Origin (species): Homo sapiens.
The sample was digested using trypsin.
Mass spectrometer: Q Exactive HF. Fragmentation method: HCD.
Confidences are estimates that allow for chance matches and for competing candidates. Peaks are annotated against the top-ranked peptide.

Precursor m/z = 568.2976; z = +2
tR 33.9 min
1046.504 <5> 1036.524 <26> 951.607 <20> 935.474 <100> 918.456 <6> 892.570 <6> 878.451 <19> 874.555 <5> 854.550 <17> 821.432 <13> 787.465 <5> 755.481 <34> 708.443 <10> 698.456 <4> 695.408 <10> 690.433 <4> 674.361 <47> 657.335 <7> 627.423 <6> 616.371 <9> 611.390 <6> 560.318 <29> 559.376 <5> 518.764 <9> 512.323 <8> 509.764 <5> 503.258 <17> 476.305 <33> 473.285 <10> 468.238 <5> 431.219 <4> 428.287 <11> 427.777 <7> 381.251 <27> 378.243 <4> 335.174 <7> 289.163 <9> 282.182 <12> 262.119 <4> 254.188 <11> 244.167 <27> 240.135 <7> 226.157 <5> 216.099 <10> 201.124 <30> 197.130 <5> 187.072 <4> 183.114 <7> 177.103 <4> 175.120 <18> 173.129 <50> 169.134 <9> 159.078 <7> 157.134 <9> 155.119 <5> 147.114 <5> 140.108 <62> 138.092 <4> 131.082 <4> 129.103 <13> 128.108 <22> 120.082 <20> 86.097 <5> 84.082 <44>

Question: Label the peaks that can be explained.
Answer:
175.120 y1 +R
289.163 y2 +N
473.285 y3 +K[Propionyl]
560.318 y4 +S
674.361 y5 +N
821.432 y6 +F
878.451 y7 +G
935.474 y8 +G
468.238 y8²⁺
1036.524 y9 +T
518.764 y9²⁺
201.124 b2 +VT
657.335 y5-NH3
431.219 y7-NH3²⁺
918.456 y8-NH3
509.764 y9-H2O²⁺
183.114 b2-H2O
240.135 b3-H2O
173.129 a2
131.082 internal TG-CO
159.078 internal TG
216.099 internal TGG
262.119 internal FN
120.082 imm F

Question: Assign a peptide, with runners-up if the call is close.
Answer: VTGGFNSK[Propionyl]NR
Probability correct: 0.90

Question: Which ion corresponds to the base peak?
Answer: m/z 935.474 = y8; the last 8 residues (GGFNSKNR), charge 1+.

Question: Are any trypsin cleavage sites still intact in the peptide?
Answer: Missed cleavages: none.

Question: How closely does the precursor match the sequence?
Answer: The calculated m/z comes out at 568.2964, for an error of +2.2 ppm.

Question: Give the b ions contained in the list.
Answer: b2.